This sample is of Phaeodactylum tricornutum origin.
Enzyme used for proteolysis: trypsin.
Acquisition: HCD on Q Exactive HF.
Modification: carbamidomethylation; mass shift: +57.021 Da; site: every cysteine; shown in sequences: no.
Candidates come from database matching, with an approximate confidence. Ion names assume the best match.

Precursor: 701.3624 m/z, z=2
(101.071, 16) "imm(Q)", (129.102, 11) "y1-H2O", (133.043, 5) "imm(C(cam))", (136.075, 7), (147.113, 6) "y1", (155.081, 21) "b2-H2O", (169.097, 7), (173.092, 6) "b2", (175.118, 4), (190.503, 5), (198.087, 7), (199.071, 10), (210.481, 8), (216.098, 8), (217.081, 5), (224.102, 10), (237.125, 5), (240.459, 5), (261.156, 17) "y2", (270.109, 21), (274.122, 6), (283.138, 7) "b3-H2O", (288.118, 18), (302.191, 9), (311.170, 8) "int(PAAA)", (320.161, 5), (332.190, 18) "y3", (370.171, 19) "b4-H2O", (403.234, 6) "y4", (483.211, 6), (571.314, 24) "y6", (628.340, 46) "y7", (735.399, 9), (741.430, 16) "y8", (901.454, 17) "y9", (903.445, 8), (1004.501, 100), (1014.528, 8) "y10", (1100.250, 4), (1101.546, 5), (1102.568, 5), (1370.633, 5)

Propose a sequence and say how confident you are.
ATQSICIGPAAANK
Match confidence: 99%
Runners-up: none found

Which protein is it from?
Biotin carboxylase C-terminal domain-containing protein (PTTT1_LOCUS35139, A0A8J9SAT3), residues 41 to 54.

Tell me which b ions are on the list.
b2.

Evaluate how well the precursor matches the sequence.
Error in ppm: +1.5 (calculated m/z 701.3614).

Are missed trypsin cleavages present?
Zero.